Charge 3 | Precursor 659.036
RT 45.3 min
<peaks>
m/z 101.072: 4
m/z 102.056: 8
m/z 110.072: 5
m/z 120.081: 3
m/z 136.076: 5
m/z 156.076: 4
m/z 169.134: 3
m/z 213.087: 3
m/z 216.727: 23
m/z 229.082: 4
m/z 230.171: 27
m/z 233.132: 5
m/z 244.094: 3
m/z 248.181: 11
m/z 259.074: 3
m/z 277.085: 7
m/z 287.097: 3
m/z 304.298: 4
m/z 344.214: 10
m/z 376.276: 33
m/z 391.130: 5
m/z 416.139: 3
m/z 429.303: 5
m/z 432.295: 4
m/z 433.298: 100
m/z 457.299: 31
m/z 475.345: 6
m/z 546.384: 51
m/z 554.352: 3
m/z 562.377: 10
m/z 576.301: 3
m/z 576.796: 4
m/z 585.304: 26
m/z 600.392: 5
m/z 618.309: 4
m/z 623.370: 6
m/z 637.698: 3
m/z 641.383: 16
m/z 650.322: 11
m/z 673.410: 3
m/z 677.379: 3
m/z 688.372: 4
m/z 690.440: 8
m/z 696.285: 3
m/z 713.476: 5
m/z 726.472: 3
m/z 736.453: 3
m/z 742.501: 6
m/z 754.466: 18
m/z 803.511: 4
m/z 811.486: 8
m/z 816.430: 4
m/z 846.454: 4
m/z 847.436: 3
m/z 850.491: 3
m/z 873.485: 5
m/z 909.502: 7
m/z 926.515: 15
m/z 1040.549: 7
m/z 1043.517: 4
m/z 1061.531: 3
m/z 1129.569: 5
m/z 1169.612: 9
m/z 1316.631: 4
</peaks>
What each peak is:
376.276 → y1 +K[+229.1629]
433.298 → y2 +G
546.384 → y3 +I
344.214 → b1 +[+229.1629]-N
457.299 → b2 +L
554.352 → b3 +P
641.383 → b4 +S
754.466 → b5 +L
811.486 → b6 +G
926.515 → b7 +D
1040.549 → b8 +N
1169.612 → b9 +E
1316.631 → b10 +M[+15.9949]
742.501 → y5-CH4SO
623.370 → b4-H2O
736.453 → b5-H2O
909.502 → b7-NH3
429.303 → a2
726.472 → a5
244.094 → int(NE)
259.074 → int(EM[+15.9949]-H2O)
277.085 → int(EM[+15.9949])
287.097 → int(GDN)
391.130 → int(NEM[+15.9949])
416.139 → int(GDNE)
102.056 → Imm-E
230.171 → intact tag
First choice: [+229.1629]-NLPSLGDNEM[+15.9949]LIGK[+229.1629] - confident, 99%
Chemical formula: C80[13C]8H149N19[15N]2O27S; Monoisotopic mass: 1974.0862 Da; Intensity explained: 65%; Bond coverage: 13 of 13; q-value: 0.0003; Organism: Rattus norvegicus; Order not shown by the fragments: none

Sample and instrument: Sample organism: Rattus norvegicus. Peptides were produced with trypsin as the protease. Mass spectrometer: Q Exactive HF. Fragmentation method: HCD.